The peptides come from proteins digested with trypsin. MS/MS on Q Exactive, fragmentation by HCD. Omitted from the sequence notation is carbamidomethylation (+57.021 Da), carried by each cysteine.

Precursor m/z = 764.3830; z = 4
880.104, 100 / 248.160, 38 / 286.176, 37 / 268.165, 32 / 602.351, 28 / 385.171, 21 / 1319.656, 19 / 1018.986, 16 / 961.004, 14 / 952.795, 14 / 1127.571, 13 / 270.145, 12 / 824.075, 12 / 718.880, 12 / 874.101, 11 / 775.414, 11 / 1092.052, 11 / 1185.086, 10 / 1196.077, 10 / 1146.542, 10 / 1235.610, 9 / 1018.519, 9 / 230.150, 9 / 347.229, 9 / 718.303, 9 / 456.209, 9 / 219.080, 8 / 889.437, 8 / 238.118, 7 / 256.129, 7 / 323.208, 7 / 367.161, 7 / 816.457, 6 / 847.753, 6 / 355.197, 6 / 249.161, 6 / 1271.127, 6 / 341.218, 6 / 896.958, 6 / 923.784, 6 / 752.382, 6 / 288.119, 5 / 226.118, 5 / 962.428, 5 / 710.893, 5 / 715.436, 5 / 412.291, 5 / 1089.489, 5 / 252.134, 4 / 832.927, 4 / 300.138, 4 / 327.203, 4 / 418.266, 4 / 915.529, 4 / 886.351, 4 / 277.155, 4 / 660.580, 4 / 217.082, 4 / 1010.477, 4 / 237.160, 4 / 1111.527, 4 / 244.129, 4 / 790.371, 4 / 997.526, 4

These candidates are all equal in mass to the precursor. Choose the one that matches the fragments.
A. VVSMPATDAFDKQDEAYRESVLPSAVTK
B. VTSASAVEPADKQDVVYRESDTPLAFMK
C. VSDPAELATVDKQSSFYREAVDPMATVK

Select A (VVSMPATDAFDKQDEAYRESVLPSAVTK). b and y ion matches: 23 for A, 0 for B and 2 for C.

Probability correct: 99%
Matched peaks: 217.082 (internal TD) | 219.080 (internal SM) | 230.150 (y2-H2O) | 238.118 (internal PSA-H2O) | 244.129 (internal DK) | 248.160 (y2) | 252.134 (internal PAT-H2O) | 256.129 (internal PSA) | 268.165 (b3-H2O) | 270.145 (internal PAT) | 286.176 (b3) | 288.119 (internal ATD) | 300.138 (internal MPA) | 347.229 (y3) | 355.197 (internal PSAV) | 385.171 (internal PATD) | 418.266 (y4) | 456.209 (internal PATDA) | 602.351 (y6) | 710.893 (y13²⁺) | 715.436 (y7) | 775.414 (y14²⁺) | 824.075 (y22³⁺) | 832.927 (y15²⁺) | 847.753 (y23³⁺) | 880.104 (y24³⁺) | 896.958 (y16²⁺) | 923.784 (y25³⁺) | 952.795 (y26³⁺) | 961.004 (y17²⁺) | 1018.519 (y18²⁺) | 1092.052 (y19²⁺) | 1127.571 (y20²⁺) | 1185.086 (y21²⁺) | 1235.610 (y22²⁺) | 1271.127 (y23²⁺) | 1319.656 (y24²⁺)